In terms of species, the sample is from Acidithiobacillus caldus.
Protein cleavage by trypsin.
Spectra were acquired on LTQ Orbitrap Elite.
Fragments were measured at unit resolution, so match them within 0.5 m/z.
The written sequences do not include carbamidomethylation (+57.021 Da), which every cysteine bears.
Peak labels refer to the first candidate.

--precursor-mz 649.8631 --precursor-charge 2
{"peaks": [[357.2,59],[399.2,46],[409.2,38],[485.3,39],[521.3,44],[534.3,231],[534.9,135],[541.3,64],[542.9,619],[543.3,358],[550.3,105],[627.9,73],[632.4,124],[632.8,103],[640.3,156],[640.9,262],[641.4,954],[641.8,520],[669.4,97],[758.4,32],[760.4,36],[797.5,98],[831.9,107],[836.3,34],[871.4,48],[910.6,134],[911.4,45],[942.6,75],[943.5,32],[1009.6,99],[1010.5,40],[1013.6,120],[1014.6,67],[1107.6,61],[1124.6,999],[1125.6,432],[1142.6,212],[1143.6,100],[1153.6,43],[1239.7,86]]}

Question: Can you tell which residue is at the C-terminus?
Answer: Arginine, i.e. R.

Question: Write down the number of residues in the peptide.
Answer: It has 11 residues.

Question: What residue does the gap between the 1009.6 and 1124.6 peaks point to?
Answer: Between the peaks lies a gap of 115.0, matching aspartate (D), for which the residue mass is 115.0.

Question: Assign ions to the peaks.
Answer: b3 357.2 | b7^2+ 399.2 | y4-17 485.3 | b5 541.3 | p-18^2+ 640.9 | p-17^2+ 641.8 | b6 669.4 | y6 758.4 | b7 797.5 | b8 910.6 | b8 iso1 911.4 | y8 942.6 | y8 iso1 943.5 | b9 1009.6 | b9 iso1 1010.5 | y9 1013.6 | y9 iso1 1014.6 | b10-17 1107.6 | b10 1124.6 | b10 iso1 1125.6 | y10 1142.6 | y10 iso1 1143.6

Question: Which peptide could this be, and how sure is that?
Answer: REAALQQLVDR - firm, 99%

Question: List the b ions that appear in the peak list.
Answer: b3, b5, b6, b7, b8, b9 and b10.

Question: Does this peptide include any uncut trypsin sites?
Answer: The count is 1, after R1.